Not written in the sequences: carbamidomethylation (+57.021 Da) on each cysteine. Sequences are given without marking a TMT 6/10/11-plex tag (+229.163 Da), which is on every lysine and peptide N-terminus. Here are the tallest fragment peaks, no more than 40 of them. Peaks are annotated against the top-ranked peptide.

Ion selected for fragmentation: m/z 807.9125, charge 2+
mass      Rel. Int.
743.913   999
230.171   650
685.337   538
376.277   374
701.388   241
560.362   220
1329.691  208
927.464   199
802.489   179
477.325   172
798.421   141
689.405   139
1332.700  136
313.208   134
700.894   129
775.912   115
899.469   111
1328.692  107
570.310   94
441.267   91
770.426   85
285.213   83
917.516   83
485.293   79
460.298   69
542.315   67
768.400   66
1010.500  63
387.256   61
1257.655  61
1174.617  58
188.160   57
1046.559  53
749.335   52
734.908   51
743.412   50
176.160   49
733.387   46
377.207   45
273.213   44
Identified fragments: 376.277 y1 +K, 477.325 y2 +T, 377.207 b1 +M[Oxidation], 749.335 b4 +QED, 460.298 y2-17, 560.362 y3-64, 689.405 y4-64, 802.489 y5-64, 917.516 y6-64, 1046.559 y7-64, 1174.617 y8-64, 441.267 b2-64, 570.310 b3-64, 685.337 b4-64, 798.421 b5-64, 927.464 b6-64, 775.912 p-64^2+, 230.171 intact tag
Top hit: M[Oxidation]QEDIEM[Oxidation]TK
Probability correct: 90%
PTMs: oxidation on M1 and oxidation on M7 | Molecular formula: C61[13C]8H117N13[15N]2O24S2 | Monoisotopic mass: 1613.8046 Da | Mass error: +3.6 ppm | Matched intensity: 53% | Bond coverage: 4 of 8 | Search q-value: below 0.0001 | Order not shown by the fragments: Q2-D4, I5-M7

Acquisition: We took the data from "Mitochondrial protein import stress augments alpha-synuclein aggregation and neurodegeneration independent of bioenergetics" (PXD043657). The sample was taken from Mus musculus. Experimental condition: material: spinal cord, Triton X-100 insoluble fraction; extract: 0.5% Triton X-100 insoluble fraction. Enzymatic digestion was performed using trypsin. Note that the instrument was Orbitrap Fusion Lumos.